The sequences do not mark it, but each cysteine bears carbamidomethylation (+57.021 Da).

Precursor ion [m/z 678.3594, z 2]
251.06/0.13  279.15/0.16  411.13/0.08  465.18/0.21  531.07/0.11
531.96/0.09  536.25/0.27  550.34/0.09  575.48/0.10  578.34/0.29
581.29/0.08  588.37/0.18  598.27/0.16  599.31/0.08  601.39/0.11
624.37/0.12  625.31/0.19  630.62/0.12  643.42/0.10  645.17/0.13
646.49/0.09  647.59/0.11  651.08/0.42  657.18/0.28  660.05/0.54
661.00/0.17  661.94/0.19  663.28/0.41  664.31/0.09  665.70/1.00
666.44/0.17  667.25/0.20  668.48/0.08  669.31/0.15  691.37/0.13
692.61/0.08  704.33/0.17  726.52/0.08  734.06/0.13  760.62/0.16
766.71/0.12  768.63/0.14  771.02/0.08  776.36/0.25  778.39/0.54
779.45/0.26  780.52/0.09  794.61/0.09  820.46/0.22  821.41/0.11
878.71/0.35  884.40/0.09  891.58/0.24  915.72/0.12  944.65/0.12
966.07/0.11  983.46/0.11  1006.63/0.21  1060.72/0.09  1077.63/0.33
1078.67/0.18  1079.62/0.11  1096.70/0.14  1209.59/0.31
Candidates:
  DYADILEYLIK, 0.99
Chemical formula: C64H98N12O20; Theoretical neutral mass: 1354.7020 Da; Order taken from the database: D1-Y2
Interpreted peaks:
| m/z | ion |
|---|---|
| 251.06 | a2 |
| 279.15 | b2 |
| 465.18 | b4 |
| 536.25 | y4 |
| 578.34 | b5 |
| 665.70 | y5 |
| 669.31 | prec-H2O²⁺ |
| 691.37 | b6 |
| 778.39 | y6 |
| 779.45 | y6+i |
| 820.46 | b7 |
| 821.41 | b7+i |
| 891.58 | y7 |
| 983.46 | b8 |
| 1006.63 | y8 |
| 1077.63 | y9 |
| 1078.67 | y9+i |
| 1096.70 | b9 |
| 1209.59 | b10 |

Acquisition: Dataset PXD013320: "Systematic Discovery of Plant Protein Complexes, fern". organism=Ceratopteris richardii. The sample: run type: fraction series; material: frond extract; extract: native extract, size exclusion chromatography. Protease used: trypsin. The data come from Orbitrap Fusion. Low-resolution MS/MS; allow 0.5 m/z on fragment masses.